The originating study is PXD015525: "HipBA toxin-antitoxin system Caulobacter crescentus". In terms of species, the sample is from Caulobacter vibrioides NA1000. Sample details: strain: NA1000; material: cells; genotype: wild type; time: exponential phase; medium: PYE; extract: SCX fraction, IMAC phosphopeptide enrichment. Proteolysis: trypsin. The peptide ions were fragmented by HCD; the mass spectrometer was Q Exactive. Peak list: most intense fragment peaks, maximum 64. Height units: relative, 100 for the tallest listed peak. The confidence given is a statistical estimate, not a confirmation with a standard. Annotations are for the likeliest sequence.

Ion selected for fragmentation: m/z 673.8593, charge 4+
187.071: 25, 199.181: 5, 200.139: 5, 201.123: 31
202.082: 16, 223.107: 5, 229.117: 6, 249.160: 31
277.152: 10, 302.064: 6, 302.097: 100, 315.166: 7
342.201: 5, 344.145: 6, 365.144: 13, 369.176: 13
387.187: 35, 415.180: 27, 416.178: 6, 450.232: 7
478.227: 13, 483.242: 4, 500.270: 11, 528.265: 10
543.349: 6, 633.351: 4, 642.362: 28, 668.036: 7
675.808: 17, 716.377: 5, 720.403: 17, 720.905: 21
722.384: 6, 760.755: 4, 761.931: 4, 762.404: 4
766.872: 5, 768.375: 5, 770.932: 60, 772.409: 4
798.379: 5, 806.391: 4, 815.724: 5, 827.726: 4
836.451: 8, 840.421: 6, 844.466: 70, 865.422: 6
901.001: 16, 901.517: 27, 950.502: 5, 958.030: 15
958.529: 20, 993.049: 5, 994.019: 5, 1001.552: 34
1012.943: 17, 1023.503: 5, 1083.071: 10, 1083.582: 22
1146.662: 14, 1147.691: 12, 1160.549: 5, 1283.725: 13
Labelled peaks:
543.349 → y5
1146.662 → y10
1283.725 → y11
642.362 → y11 2+
720.403 → y13 2+
770.932 → y14 2+
844.466 → y15 2+
901.001 → y16 2+
958.030 → y17 2+
1001.552 → y18 2+
668.036 → y18 3+
1083.071 → y19 2+
722.384 → y19 3+
187.071 → b2
302.097 → b3
415.180 → b4
528.265 → b5
633.351 → y11-H2O 2+
761.931 → y14-H2O 2+
387.187 → a4
500.270 → a5
201.123 → internal-DI-CO
202.082 → internal-SN
229.117 → internal-DI
249.160 → internal-LY-CO
277.152 → internal-LY
315.166 → internal-SNL
342.201 → internal-DIL
344.145 → internal-DDI
365.144 → internal-YSN
478.227 → internal-LYSN
720.905 → y13 2+ iso1
958.529 → y17 2+ iso1
1083.582 → y19 2+ iso1
Top hit: ADDILYSNLFTGVHGNYLRPSVIK
Confidence: 0.99
Other possibilities: -
Mods: none; From protein: Nitropropane dioxygenase/trans-enoyl-CoA reductase family protein (CCNA_02457, A0A0H3CC55); Protein's organism: Caulobacter vibrioides; Precursor neutral mass: 2691.408 Da; Residues the ladder does not order: A1-D2, G12-V13, G15-R19, P20-K24